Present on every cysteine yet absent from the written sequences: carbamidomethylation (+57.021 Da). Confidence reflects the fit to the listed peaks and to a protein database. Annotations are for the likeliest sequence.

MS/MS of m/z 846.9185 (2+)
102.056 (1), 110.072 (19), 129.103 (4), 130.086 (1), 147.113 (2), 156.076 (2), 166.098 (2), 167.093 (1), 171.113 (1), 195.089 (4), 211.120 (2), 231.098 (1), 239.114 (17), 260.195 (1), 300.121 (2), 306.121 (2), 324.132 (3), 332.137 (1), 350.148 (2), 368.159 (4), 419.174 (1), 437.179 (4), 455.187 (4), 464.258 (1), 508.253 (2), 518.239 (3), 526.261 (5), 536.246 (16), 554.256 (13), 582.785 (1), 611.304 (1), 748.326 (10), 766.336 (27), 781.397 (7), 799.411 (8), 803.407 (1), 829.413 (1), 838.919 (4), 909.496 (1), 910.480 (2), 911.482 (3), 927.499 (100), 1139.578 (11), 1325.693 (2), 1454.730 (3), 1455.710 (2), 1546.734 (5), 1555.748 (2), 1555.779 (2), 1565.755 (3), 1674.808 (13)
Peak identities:
y1: 147.113
y8: 927.499
y8^2+: 464.258
y10: 1139.578
y12: 1325.693
y13: 1454.730
y14: 1555.779
b2: 239.114
b3: 368.159
b4: 455.187
b5: 554.256
b7: 766.336
b14: 1546.734
y1-H2O: 129.103
y1-NH3: 130.086
y8-H2O: 909.496
y8-NH3: 910.480
y11-NH3^2+: 611.304
b3-H2O: 350.148
b4-H2O: 437.179
b5-H2O: 536.246
b7-H2O: 748.326
a2: 211.120
a5: 526.261
internal AV: 171.113
internal TE: 231.098
imm E: 102.056
imm H: 110.072
y8-NH3 13C: 911.482
Top hit: HTESVPDPRAVNQDK, high, 99%
Formula: C70H113N23O26
Calculated mass: 1691.8227 Da
Intensity explained: 80%
Bond coverage: 7 of 14
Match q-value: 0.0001
From protein: Calcium-transporting ATPase (atp2a1, Q642Z0)
Protein positions: 190-204
Stretches of unproven order: P6-D7, P8-D14

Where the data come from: Taxon: Danio rerio. Sample conditions: material: larval heads. Proteolysis: trypsin. The mass spectrometer was Q Exactive. Charge deconvolution was applied to those fragments whose charge was readable.